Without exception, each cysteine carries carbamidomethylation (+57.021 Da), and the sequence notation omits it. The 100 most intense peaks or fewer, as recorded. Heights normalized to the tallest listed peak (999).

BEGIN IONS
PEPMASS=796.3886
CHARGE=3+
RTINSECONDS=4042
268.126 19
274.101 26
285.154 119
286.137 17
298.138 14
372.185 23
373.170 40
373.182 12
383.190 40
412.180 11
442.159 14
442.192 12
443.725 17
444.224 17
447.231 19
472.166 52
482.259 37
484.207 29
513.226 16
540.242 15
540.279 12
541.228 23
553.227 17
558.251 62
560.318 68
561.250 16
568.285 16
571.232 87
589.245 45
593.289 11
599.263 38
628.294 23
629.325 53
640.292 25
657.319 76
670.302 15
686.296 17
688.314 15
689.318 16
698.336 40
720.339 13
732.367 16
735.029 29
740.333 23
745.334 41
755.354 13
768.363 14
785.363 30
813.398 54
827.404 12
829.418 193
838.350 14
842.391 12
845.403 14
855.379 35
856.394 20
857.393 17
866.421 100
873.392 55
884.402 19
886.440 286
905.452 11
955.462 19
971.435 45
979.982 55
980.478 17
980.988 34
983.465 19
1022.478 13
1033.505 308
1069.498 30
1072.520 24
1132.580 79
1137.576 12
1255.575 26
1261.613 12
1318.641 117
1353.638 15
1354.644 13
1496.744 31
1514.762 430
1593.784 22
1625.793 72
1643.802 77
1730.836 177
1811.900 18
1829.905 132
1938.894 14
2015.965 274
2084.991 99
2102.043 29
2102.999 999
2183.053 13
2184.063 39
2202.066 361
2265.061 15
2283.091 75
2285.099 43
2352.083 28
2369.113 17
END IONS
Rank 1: NAVSGEVSEPVGEVFGPGDLYHK
Confidence: 99%
Next best: -
Mods: none
Calculated mass: 2386.1441 Da
Explained intensity: 78%
Backbone bonds with an ion: 17 of 22
Ion assignments:
y3 447.231
y4 560.318
y6 732.367
y7 829.418
y8 886.440
y8 2+ 443.725
y9 1033.505
y10 1132.580
y11 1261.613
y12 1318.641
y14 1514.762
y15 1643.802
y16 1730.836
y17 1829.905
y18 2+ 979.982
y19 2015.965
y20 2102.999
y21 2202.066
b3 285.154
b4 372.185
b6 558.251
b7 657.319
b9 873.392
b13 1255.575
y14-H2O 1496.744
y15-H2O 1625.793
y15-H2O 2+ 813.398
y17-H2O 1811.900
y20-H2O 2084.991
y21-H2O 2184.063
b3-NH3 268.126
b5-NH3 412.180
b6-H2O 540.242
b6-NH3 541.228
b7-NH3 640.292
b9-H2O 855.379
a7 629.325
a9 845.403
internal-SGE 274.101
internal-GEV 286.137
internal-VSGE 373.170
internal-EPVG 383.190
internal-PVGEV 482.259
y8 2+ 13C 444.224
y18 2+ 13C 980.478
y18 2+ 13C2 980.988

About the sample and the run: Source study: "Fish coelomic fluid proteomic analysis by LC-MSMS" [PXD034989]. Digestion was done with trypsin. Acquisition instrument: timsTOF Pro.